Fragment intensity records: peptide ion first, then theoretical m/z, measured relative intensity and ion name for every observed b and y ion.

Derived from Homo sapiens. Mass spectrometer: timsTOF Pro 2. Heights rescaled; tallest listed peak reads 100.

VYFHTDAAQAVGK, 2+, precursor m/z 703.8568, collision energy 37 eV
303.203 : 81 (y3), 374.240 : 100 (y4), 547.266 : 70 (b4), 573.336 : 61 (y6), 648.314 : 70 (b5), 759.400 : 54 (y8),
834.378 : 42 (b7), 860.447 : 38 (y9), 905.415 : 64 (b8), 997.506 : 82 (y10), 1033.474 : 47 (b9), 1104.511 : 61 (b10),
1144.575 : 46 (y11), 1203.579 : 33 (b11), 1260.601 : 12 (b12)

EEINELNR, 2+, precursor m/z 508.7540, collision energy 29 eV
259.092 : 57 (b2), 289.162 : 21 (y2), 402.246 : 28 (y3), 531.289 : 35 (y4), 615.262 : 18 (b5), 645.331 : 100 (y5),
758.416 : 31 (y6), 887.458 : 19 (y7)

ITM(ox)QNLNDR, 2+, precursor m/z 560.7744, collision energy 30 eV
290.146 : 40 (y2), 362.174 : 16 (b3), 404.189 : 71 (y3), 490.233 : 26 (b4), 517.273 : 29 (y4), 604.276 : 22 (b5),
631.316 : 93 (y5), 717.360 : 15 (b6), 759.374 : 100 (y6), 906.410 : 59 (y7), 946.430 : 21 (b8), 1007.457 : 35 (y8)